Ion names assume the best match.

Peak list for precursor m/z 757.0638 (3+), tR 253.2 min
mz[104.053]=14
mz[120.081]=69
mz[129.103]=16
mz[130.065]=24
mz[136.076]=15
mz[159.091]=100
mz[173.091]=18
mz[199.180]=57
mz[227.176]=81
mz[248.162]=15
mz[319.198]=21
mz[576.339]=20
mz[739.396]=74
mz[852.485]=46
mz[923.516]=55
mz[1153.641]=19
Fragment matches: 248.16 (y2), 319.20 (y3), 576.34 (y6), 739.40 (y7), 852.49 (y8), 923.52 (y9), 227.18 (b2), 129.10 (y1-H2O), 199.18 (a2), 173.09 (int AT), 104.05 (immonium M), 120.08 (immonium F), 136.08 (immonium Y), 159.09 (immonium W)
Proposed peptides:
1. ILMPMINEAFWALYTGVATK (good)
Monoisotopic mass: 2268.1687 Da; Error: +0.4 ppm; Cleavages seen: 7 of 19; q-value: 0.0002; Order not fixed by the main ion series: M3-W11, T15-V17, T19-K20

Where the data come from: Proteins were subjected to digestion with trypsin. Data were collected on Q Exactive.